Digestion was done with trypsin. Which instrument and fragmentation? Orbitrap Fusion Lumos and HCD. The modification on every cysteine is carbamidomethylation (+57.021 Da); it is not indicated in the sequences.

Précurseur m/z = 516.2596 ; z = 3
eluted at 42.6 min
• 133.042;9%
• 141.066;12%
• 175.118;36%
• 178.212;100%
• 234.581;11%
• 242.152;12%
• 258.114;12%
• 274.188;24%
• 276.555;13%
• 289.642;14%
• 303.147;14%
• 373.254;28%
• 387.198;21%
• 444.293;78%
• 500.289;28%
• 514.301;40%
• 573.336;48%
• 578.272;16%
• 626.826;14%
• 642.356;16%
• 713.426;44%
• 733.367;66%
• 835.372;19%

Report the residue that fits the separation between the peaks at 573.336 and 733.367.
A gap of 160.031 fits cysteine (C) with carbamidomethylation, residue mass 160.031.

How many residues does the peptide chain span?
Residues: 13.

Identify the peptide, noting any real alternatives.
SGK(+114.04)LGEQCEAVVR [very strong]

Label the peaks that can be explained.
| m/z | ion |
|---|---|
| 444.29 | y4 |
| 733.37 | y6 |
| 573.34 | y5 |
| 175.12 | y1 |
| 500.29 | b4 |
| 373.25 | y3 |
| 274.19 | y2 |
| 387.20 | b3 |
| 133.04 | Imm-C(cam) |

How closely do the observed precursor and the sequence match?
Taking 516.2596 as the calculated m/z, the error equals 0.0 ppm.

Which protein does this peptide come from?
Integrator complex subunit 7 (INTS7, Q9NVH2), residues 35 to 47.

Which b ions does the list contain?
b3 and b4.